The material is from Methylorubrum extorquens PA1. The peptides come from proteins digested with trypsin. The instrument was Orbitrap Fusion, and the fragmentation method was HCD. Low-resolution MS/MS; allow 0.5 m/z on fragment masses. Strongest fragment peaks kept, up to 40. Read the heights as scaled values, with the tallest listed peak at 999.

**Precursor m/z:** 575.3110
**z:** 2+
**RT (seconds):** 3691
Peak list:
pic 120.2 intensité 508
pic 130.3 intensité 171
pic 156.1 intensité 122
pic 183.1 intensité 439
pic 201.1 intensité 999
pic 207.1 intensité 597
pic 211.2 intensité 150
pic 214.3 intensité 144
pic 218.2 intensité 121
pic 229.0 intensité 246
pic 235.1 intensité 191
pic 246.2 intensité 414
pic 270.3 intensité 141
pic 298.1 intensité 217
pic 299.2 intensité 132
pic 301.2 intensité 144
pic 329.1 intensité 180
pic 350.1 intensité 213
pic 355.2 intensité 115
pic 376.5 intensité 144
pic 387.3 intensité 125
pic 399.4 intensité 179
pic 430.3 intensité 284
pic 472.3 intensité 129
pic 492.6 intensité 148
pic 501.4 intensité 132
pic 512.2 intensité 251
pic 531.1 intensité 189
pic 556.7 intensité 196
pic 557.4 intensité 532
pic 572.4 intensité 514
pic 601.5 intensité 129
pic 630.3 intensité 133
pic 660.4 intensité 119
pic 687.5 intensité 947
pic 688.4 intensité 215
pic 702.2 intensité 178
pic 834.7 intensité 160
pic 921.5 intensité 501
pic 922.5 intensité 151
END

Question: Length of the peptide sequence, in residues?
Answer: It contains 11 residues.

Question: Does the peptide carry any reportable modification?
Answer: None.

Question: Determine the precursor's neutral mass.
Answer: M = (m/z − 1.00728) × 2 = 1148.607 Da.

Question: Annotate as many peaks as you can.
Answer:
201.1 a2
687.5 y7
572.4 y6
120.2 imm(F)
921.5 y9
246.2 y2
430.3 y4
229.0 b2
298.1 b3-H2O
688.4 y7 iso1
922.5 y9 iso1
211.2 b2-H2O
501.4 y5

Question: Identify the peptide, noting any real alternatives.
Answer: EVSFDAAAIVK (almost certain)

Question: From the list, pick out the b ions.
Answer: b2.